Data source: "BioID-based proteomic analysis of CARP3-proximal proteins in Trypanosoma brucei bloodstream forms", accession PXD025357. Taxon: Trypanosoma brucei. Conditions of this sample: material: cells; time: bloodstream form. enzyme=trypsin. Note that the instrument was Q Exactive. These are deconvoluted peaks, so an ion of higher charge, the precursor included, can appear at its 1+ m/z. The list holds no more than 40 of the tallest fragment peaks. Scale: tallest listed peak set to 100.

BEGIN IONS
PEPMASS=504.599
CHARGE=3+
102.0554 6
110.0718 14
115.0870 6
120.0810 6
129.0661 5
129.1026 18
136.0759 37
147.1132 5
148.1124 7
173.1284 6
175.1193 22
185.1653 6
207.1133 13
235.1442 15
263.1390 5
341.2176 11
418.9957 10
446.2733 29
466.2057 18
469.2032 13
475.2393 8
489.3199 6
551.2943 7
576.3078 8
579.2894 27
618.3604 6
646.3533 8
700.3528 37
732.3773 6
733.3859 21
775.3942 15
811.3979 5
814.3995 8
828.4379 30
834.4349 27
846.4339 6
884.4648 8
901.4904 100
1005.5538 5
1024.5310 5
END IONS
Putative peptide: HGGVDIVTN(deam)EVSKR
Certainty: firm, 99%
Molecular formula: C63H106N20O23
Matched intensity: 26%
Cleavages seen: 7 of 13
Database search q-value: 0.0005
Protein: Heat shock protein, putative (Tb10.389.0880, Q388X2)
Species: Trypanosoma brucei
Order taken from the database: H1-D5, V11-K13
Marked peaks: immonium E at 102.0554, immonium H at 110.0718, y1+ at 175.1193, b5+ at 466.2057, y4+ at 489.3199, a6+ at 551.2943, b6+ at 579.2894, y5+ at 618.3604, y6+ at 733.3859, y7+ at 834.4349